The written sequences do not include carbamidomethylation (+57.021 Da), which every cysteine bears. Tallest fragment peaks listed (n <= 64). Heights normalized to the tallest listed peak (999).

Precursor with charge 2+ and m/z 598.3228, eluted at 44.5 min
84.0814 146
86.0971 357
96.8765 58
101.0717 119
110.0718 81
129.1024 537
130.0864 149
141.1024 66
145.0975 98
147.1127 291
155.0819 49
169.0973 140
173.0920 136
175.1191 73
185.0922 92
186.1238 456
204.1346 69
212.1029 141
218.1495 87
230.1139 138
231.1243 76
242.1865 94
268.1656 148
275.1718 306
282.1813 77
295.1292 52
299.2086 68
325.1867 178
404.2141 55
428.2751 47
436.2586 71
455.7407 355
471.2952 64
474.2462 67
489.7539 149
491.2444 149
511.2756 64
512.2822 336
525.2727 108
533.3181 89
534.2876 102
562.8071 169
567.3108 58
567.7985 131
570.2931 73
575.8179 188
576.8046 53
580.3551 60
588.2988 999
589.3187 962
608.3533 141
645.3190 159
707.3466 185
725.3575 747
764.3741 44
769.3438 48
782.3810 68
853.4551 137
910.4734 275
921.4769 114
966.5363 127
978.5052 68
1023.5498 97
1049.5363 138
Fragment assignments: nothing assigned
First choice: unassigned
Observed mass: 1194.631 Da

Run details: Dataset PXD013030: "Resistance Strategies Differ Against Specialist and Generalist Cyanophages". Sample conditions: organism: Synechococcus; treatment: cyanophage infection. The proteins underwent trypsin digestion. Fragment spectra were generated by HCD and measured on Q Exactive.